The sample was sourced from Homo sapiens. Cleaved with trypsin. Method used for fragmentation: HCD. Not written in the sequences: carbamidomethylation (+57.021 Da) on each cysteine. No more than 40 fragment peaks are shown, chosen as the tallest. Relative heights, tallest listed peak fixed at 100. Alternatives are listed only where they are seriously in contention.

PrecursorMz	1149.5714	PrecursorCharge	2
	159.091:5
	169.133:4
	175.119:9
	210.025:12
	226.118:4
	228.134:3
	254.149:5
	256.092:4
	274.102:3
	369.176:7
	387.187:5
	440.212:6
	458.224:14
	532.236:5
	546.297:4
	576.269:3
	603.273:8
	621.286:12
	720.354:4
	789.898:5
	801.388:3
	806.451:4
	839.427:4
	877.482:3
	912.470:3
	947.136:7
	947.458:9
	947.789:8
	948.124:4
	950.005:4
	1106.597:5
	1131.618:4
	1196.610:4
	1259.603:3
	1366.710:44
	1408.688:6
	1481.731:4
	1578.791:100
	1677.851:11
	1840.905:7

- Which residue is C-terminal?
  R, that is, arginine.

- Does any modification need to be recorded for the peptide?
  Yes. Modification entry: deamidation on N1.

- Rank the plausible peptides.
  N[+0.9840]ASLAYVPDPYTQAFLTQAAR (confidence 99%)

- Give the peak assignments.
  y1 (175.119) | y5 (546.297) | y7 (806.451) | y8 (877.482) | y10 (1106.597) | y12 (1366.710) | y13 (1481.731) | y14 (1578.791) | y14²⁺ (789.898) | y15 (1677.851) | y15²⁺ (839.427) | y16 (1840.905) | b3 (274.102) | b4 (387.187) | b5 (458.224) | b6 (621.286) | b7 (720.354) | b3-H2O (256.092) | b4-H2O (369.176) | b5-H2O (440.212) | b6-H2O (603.273)

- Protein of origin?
  C-type mannose receptor 2 (MRC2, Q9UBG0), residues 1157 to 1177.